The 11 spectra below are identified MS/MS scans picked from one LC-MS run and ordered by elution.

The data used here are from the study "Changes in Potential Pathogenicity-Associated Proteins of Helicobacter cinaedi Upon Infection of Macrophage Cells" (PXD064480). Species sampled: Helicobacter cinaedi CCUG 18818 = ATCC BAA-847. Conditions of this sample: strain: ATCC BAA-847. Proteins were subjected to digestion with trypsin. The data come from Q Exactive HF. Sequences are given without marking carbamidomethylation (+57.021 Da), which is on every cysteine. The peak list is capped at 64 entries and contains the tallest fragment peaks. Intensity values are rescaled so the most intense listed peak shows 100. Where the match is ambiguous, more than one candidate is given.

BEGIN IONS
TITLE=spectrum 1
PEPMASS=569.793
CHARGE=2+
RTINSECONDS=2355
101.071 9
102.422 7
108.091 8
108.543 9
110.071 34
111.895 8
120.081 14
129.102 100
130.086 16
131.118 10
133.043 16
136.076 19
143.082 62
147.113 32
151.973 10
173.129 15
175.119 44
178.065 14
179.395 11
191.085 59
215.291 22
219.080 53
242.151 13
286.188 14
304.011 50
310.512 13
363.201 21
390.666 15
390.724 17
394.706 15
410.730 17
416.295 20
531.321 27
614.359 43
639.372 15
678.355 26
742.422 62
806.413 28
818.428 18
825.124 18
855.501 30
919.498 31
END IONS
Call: SMIQM[Oxidation]DIKR picked at isotope +1 (confidence 99%)
Chemical formula: C46H84N14O15S2; Monoisotopic mass: 1136.5682 Da; Matched intensity: 37%; Cleavages seen: 6 of 8
Interpreted peaks: 101.071: imm. Q, 175.119: y(1), 191.085: a(2), 219.080: b(2), 286.188: y(2)-17, 394.706: y(6)-18^2+, 416.295: y(3), 531.321: y(4), 614.359: y(5)-64, 678.355: y(5), 806.413: y(6), 855.501: y(7)-64, 919.498: y(7)

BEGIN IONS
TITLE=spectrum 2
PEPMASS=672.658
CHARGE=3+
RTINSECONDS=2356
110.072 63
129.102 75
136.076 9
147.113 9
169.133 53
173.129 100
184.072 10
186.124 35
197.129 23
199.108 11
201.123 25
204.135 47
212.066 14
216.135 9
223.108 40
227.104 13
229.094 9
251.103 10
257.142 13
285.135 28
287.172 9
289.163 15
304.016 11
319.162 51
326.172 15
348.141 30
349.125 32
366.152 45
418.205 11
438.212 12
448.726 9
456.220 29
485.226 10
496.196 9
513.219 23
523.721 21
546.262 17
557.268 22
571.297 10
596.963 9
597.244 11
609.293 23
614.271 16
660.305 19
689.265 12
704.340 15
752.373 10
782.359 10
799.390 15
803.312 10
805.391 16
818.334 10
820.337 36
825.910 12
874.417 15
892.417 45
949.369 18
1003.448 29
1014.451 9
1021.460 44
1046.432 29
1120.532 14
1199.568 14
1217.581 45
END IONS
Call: NNHFTGKPVESTFTHN[Deamidated]GK (confidence 99%)
Chemical formula: C88H130N26O29; Monoisotopic mass: 2014.9497 Da; Matched intensity: 67%; Cleavages seen: 15 of 17
Interpreted peaks: 110.072: imm. H, 129.102: y(1)-18, 147.113: y(1), 169.133: int PV-28, 186.124: y(2)-18, 197.129: int PV, 204.135: y(2), 212.066: b(2)-17, 229.094: b(2), 257.142: int HF-28, 285.135: int HF, 287.172: int TGK, 319.162: y(3), 326.172: int PVE, 348.141: b(3)-18, 349.125: b(3)-17, 366.152: b(3), 438.212: y(4)-18, 448.726: b(8)^2+, 456.220: y(4), 485.226: a(4), 496.196: b(4)-17, 513.219: b(4), 557.268: y(5), 597.244: b(5)-17, 609.293: y(11)^2+, 614.271: b(5), 704.340: y(6), 752.373: y(14)^2+, 782.359: b(7)-17, 799.390: b(7), 805.391: y(7), 825.910: y(15)^2+, 892.417: y(8), 1003.448: y(9)-18, 1021.460: y(9), 1120.532: y(10), 1199.568: y(11)-18, 1217.581: y(11)

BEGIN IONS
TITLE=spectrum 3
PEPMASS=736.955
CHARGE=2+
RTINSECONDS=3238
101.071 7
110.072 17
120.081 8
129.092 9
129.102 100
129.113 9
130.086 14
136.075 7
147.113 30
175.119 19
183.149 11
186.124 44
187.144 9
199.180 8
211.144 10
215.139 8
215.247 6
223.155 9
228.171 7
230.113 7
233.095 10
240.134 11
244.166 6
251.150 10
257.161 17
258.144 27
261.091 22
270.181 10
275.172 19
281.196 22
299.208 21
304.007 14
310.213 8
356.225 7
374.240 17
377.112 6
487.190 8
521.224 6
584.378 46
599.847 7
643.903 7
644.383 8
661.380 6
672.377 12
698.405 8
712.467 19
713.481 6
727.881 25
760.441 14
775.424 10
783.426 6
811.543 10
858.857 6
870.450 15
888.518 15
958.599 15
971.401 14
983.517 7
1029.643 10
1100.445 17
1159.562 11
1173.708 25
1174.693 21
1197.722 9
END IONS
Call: GKLGSAFVKPIVQK picked at isotope +1 (confidence 99%)
Chemical formula: C69H118N18O17; Monoisotopic mass: 1470.8922 Da; Matched intensity: 59%; Cleavages seen: 11 of 13
Interpreted peaks: 101.071: imm. Q, 120.081: imm. F, 129.102: y(1)-18, 130.086: y(1)-17, 147.113: y(1), 183.149: int PI-28, 186.124: b(2), 211.144: int PI, 228.171: int VK, 257.161: y(2)-18, 258.144: y(2)-17, 275.172: y(2), 281.196: b(3)-18, 299.208: b(3), 310.213: int PIV, 356.225: b(4), 374.240: y(3), 584.378: y(5), 643.903: y(12)^2+, 661.380: b(7), 712.467: y(6), 760.441: b(8), 811.543: y(7), 888.518: b(9), 958.599: y(8), 1029.643: y(9), 1173.708: y(11), 1197.722: b(12)

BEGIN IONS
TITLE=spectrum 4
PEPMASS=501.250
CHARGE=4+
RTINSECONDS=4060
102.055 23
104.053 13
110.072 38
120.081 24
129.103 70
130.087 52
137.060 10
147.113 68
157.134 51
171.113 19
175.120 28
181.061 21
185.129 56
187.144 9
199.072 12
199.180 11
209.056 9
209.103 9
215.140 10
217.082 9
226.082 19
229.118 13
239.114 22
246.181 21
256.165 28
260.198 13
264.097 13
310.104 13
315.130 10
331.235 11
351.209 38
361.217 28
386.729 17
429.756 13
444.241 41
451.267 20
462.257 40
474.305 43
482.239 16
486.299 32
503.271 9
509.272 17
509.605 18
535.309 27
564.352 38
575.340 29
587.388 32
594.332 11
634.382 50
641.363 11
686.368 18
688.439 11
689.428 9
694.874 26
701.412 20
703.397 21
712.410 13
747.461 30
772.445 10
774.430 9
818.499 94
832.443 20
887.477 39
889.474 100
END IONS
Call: ENMTHSNSEIERLEALK picked at isotope +1 (confidence 99%)
Chemical formula: C82H137N25O31S; Monoisotopic mass: 1999.9633 Da; Matched intensity: 27%; Cleavages seen: 8 of 16
Interpreted peaks: 102.055: a(1), 104.053: imm. M, 110.072: imm. H, 129.103: y(1)-18, 130.087: y(1)-17, 147.113: y(1), 226.082: b(2)-18, 260.198: y(2), 331.235: y(3), 429.756: y(7)^2+, 486.299: y(8)^2+, 509.272: y(13)^3+, 509.605: y(13)^3+ 13C, 594.332: y(10)^2+, 686.368: y(12)-17^2+, 694.874: y(12)^2+

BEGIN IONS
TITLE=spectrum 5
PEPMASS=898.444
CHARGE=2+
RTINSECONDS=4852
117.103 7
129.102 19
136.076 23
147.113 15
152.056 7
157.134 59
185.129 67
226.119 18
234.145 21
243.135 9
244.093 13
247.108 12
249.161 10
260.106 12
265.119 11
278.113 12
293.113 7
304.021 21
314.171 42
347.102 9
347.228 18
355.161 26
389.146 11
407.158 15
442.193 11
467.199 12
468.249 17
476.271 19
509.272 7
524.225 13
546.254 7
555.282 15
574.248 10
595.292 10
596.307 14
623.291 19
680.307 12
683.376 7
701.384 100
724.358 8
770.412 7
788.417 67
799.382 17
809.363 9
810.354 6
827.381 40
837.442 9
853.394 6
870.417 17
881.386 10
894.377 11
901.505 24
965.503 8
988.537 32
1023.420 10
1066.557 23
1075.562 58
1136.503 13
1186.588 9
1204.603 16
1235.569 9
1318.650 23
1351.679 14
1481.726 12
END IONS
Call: ALEYNESSLSPQELSK picked at isotope +1 (confidence 99%)
Chemical formula: C77H123N19O30; Monoisotopic mass: 1793.8683 Da; Matched intensity: 69%; Cleavages seen: 13 of 15
Interpreted peaks: 129.102: y(1)-18, 136.076: imm. Y, 147.113: y(1), 157.134: a(2), 185.129: b(2), 226.119: int PQ, 234.145: y(2), 243.135: int LE, 244.093: int NE, 265.119: int EY-28, 278.113: int YN, 293.113: int EY, 314.171: b(3), 347.228: y(3), 355.161: int PQE, 389.146: int EYN-18, 407.158: int EYN, 442.193: int SPQE, 468.249: int PQEL, 476.271: y(4), 555.282: int PQELS, 574.248: b(5)-17, 683.376: y(6)-18, 701.384: y(6), 770.412: y(7)-18, 788.417: y(7), 894.377: b(8), 901.505: y(8), 988.537: y(9), 1075.562: y(10), 1186.588: y(11)-18, 1204.603: y(11), 1318.650: y(12), 1481.726: y(13)

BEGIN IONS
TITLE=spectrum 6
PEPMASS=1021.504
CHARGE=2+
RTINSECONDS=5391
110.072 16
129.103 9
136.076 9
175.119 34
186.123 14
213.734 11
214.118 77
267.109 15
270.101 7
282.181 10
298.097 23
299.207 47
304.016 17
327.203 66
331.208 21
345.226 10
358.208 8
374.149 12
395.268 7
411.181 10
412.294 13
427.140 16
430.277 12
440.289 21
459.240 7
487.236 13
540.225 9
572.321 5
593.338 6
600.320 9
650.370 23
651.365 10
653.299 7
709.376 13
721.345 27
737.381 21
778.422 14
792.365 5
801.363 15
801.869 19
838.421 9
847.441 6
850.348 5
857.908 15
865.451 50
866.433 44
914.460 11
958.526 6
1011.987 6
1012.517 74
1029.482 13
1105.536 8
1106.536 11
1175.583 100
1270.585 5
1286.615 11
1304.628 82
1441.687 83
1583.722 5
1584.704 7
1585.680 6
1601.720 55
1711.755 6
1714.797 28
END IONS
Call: GGVILCHEYFSQGYVGVR picked at isotope +1 (confidence 99%)
Chemical formula: C92H137N25O26S; Monoisotopic mass: 2039.9887 Da; Matched intensity: 86%; Cleavages seen: 14 of 17
Interpreted peaks: 110.072: imm. H, 136.076: imm. Y, 175.119: y(1), 186.123: a(3), 214.118: b(3), 267.109: int HE, 270.101: int CH-28, 298.097: int CH, 299.207: a(4), 327.203: b(4), 331.208: y(3), 411.181: int LCH, 412.294: a(5), 427.140: int CHE, 430.277: y(4), 440.289: b(5), 540.225: int LCHE, 572.321: a(6), 593.338: y(5), 600.320: b(6), 650.370: y(6), 721.345: y(12)^2+, 737.381: b(7), 778.422: y(7), 792.365: y(13)-18^2+, 801.363: y(13)^2+, 801.869: y(13)^2+ 13C, 838.421: a(8), 847.441: y(8)-18, 857.908: y(14)^2+, 865.451: y(8), 866.433: b(8), 914.460: y(15)^2+, 1011.987: precursor-18^2+, 1012.517: y(9), 1029.482: b(9), 1175.583: y(10), 1286.615: y(11)-18, 1304.628: y(11), 1441.687: y(12), 1583.722: y(13)-18, 1584.704: y(13)-17, 1601.720: y(13), 1714.797: y(14)

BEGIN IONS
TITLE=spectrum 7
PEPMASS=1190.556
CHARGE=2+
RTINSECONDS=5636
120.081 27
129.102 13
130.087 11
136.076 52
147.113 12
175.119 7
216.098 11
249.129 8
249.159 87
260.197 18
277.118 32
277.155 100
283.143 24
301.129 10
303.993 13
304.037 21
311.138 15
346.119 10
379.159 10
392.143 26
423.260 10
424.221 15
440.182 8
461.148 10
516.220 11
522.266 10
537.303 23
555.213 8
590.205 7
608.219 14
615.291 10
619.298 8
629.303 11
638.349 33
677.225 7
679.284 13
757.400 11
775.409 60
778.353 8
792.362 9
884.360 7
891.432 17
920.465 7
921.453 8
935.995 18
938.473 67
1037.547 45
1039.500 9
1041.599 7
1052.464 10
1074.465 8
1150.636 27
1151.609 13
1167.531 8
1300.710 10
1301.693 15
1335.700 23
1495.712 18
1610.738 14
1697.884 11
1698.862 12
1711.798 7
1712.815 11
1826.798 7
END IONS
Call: IYFEDTDCGQIVYHTNYIK picked at isotope +1 (confidence 99%)
Chemical formula: C108H155N25O34S; Monoisotopic mass: 2378.0889 Da; Matched intensity: 75%; Cleavages seen: 15 of 18
Interpreted peaks: 120.081: imm. F, 129.102: y(1)-18, 130.087: y(1)-17, 136.076: imm. Y, 147.113: y(1), 216.098: int TN, 249.159: a(2), 260.197: y(2), 277.118: int FE, 277.155: b(2), 283.143: int YF-28, 301.129: int YH, 311.138: int YF, 346.119: int CGQ, 379.159: int TNY, 392.143: int FED, 423.260: y(3), 424.221: b(3), 440.182: int YFE, 461.148: int EDTD, 516.220: int YHTN, 537.303: y(4), 638.349: y(5), 757.400: y(6)-18, 775.409: y(6), 884.360: b(7), 920.465: y(7)-18, 921.453: y(7)-17, 938.473: y(7), 1037.547: y(8), 1150.636: y(9), 1335.700: y(11), 1495.712: y(12), 1610.738: y(13), 1711.798: y(14), 1712.815: y(14) 13C

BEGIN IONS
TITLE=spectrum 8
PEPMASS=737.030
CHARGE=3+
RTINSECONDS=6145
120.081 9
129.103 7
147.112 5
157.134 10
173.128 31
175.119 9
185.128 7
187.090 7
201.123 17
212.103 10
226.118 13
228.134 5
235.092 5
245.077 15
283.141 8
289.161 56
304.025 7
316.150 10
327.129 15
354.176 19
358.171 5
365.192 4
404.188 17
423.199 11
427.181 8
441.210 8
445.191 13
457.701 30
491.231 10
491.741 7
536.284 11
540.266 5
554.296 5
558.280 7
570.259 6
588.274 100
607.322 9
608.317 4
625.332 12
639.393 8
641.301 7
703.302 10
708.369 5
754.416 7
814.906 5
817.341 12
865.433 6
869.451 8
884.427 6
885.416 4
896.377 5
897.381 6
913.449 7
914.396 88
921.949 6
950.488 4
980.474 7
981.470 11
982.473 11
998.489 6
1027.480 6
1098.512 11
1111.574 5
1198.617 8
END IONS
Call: SIDELPQGASIAIPNDPSN[Deamidated]GGR (confidence 99%)
Chemical formula: C92H149N27O36; Monoisotopic mass: 2208.0659 Da; Matched intensity: 71%; Cleavages seen: 13 of 21
Interpreted peaks: 157.134: int IA-28, 173.128: a(2), 175.119: y(1), 185.128: int IA, 201.123: b(2), 212.103: int PN, 226.118: int PQ, 245.077: int DE, 283.141: int PQG, 289.161: y(3), 316.150: b(3), 327.129: int PND, 354.176: int PQGA, 404.188: y(4), 427.181: b(4)-18, 441.210: int PQGAS, 445.191: b(4), 457.701: y(9)^2+, 540.266: b(5)-18, 554.296: int PQGASI, 558.280: b(5), 570.259: y(6)-18, 588.274: y(6), 641.301: y(13)-17^2+, 703.302: y(7), 817.341: y(8), 896.377: y(9)-18, 914.396: y(9), 980.474: b(10)-18, 1027.480: y(10), 1098.512: y(11)

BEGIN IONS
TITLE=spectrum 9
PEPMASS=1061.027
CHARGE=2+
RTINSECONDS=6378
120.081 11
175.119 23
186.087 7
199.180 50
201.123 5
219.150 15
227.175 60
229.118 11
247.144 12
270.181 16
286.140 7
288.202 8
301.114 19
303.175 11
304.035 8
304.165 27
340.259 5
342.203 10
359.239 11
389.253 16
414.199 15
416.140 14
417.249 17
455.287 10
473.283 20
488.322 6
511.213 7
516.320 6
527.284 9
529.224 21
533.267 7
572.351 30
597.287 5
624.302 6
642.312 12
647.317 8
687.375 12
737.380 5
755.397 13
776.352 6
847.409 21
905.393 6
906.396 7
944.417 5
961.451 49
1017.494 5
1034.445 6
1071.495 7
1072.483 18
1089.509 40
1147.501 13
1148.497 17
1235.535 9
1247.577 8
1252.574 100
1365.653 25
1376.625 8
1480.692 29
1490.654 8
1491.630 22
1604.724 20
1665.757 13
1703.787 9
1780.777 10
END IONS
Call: ILLDGQDIYQNCDVNALR picked at isotope +1 (confidence 99%)
Chemical formula: C90H146N26O31S; Monoisotopic mass: 2119.0368 Da; Matched intensity: 65%; Cleavages seen: 15 of 17
Interpreted peaks: 175.119: y(1), 186.087: int GQ, 199.180: a(2), 201.123: int LD-28, 227.175: b(2), 229.118: int LD, 286.140: int LDG, 288.202: y(2), 301.114: int DGQ, 340.259: b(3), 342.203: int LLD, 359.239: y(3), 414.199: int LDGQ, 416.140: int DGQD, 455.287: b(4), 473.283: y(4), 572.351: y(5), 687.375: y(6), 737.380: b(7)-18, 755.397: b(7), 847.409: y(7), 944.417: y(8)-17, 961.451: y(8), 1071.495: y(9)-18, 1072.483: y(9)-17, 1089.509: y(9), 1235.535: y(10)-17, 1252.574: y(10), 1365.653: y(11), 1480.692: y(12), 1665.757: y(14), 1780.777: y(15)

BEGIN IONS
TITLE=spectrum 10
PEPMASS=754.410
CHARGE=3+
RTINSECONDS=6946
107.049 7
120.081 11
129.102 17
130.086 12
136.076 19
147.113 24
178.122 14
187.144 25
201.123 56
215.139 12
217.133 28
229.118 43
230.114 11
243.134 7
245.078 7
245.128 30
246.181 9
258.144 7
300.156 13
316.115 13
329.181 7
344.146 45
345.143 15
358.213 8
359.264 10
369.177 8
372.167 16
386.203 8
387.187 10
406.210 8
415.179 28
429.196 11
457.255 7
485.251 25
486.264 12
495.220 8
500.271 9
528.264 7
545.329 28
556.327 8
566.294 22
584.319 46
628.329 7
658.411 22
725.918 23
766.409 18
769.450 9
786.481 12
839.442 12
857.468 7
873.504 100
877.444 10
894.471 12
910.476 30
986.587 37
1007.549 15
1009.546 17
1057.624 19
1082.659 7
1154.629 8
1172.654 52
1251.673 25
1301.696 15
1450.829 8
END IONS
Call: FSHLVPSAAVPFIQSLYQQK picked at isotope +1 (confidence 99%)
Chemical formula: C107H162N26O28; Monoisotopic mass: 2259.2052 Da; Matched intensity: 34%; Cleavages seen: 12 of 19
Interpreted peaks: 120.081: imm. F, 129.102: y(1)-18, 130.086: y(1)-17, 136.076: imm. Y, 147.113: y(1), 230.114: int SAA, 258.144: y(2)-17, 329.181: int IQS, 358.213: int PFI, 372.167: b(3), 386.203: y(3)-17, 457.255: a(4), 485.251: b(4), 556.327: a(5), 566.294: y(4), 584.319: b(5), 766.409: y(6), 839.442: b(8), 877.444: y(7)-17, 894.471: y(7), 910.476: b(9), 1007.549: y(8), 1009.546: b(10), 1154.629: y(9), 1251.673: y(10)

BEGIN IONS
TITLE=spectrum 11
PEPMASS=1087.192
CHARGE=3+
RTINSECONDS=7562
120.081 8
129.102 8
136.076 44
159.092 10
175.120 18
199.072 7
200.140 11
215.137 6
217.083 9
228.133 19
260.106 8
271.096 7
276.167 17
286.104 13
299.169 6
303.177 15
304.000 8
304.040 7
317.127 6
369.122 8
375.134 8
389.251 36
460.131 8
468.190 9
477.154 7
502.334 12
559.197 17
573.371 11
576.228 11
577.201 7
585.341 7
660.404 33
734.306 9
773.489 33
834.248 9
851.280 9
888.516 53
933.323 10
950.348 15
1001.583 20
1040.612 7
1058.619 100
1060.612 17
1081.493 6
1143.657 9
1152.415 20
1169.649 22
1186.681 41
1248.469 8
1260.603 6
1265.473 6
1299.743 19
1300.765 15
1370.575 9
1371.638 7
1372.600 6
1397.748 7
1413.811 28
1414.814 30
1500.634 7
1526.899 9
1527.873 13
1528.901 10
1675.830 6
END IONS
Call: QMGCVCDVSDLSESYINLQGIDLSAILTR picked at isotope +2 (confidence 99%)
Chemical formula: C136H225N37O49S3; Monoisotopic mass: 3256.5414 Da; Matched intensity: 77%; Cleavages seen: 22 of 28
Interpreted peaks: 136.076: imm. Y, 175.120: y(1), 199.072: int SE-18, 200.140: int IN-28, 215.137: int LT, 217.083: int SE, 228.133: int IN, 260.106: b(2), 276.167: y(2), 299.169: int LQG, 317.127: b(3), 375.134: int VCD, 389.251: y(3), 460.131: b(4)-17, 477.154: b(4), 502.334: y(4), 559.197: b(5)-17, 573.371: y(5), 576.228: b(5), 585.341: y(11)-17^2+, 660.404: y(6), 773.489: y(7), 834.248: b(7)-17, 851.280: b(7), 888.516: y(8), 933.323: b(8)-17, 950.348: b(8), 1001.583: y(9), 1040.612: y(10)-18, 1058.619: y(10), 1152.415: b(10), 1169.649: y(11)-17, 1186.681: y(11), 1248.469: b(11)-17, 1265.473: b(11), 1299.743: y(12), 1413.811: y(13), 1414.814: y(13) 13C, 1526.899: y(14)